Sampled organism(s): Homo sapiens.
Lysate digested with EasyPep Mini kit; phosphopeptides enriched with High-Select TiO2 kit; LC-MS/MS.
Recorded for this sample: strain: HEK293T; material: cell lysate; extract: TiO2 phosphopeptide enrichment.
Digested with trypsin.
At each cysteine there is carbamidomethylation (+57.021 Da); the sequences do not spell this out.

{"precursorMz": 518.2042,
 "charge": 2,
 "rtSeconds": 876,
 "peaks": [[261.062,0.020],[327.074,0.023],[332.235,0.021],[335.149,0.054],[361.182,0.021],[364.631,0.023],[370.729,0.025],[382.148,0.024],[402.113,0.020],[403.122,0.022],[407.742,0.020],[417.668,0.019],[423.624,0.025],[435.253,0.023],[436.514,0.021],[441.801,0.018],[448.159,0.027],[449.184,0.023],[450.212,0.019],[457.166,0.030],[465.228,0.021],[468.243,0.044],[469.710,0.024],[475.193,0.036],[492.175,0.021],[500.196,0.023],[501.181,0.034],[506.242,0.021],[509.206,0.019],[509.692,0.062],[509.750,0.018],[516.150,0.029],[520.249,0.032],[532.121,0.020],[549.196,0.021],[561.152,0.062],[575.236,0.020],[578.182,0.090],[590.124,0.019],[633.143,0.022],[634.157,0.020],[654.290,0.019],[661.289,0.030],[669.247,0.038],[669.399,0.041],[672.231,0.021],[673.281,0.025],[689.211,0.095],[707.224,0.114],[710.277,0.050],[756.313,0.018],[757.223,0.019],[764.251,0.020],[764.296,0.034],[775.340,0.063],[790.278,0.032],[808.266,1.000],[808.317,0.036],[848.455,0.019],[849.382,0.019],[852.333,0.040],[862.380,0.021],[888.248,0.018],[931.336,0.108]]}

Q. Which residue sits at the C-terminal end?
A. R = arginine.

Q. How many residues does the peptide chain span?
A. Residue count: 7.

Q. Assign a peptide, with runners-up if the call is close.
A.
1) NITEY[+79.9663]CR, secure, 98%

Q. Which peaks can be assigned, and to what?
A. 808.266: y5 | 707.224: y4 | 689.211: y4-H2O | 578.182: y3 | 561.152: y3-NH3 | 509.692: precursor-NH3++ | 335.149: y2 | 634.157: int. TEY[+79.9663]C | 509.206: precursor-H2O++

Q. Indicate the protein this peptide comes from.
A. ATP-dependent DNA helicase Q1 (RECQL, P46063), residues 488 to 494.

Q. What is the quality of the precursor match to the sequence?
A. Calculated m/z 518.2019 implies an error of +4.4 ppm.

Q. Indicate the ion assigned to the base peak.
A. The peak at m/z 808.266 is the ion y5, which here means the last 5 residues (TEYCR), charge 1+.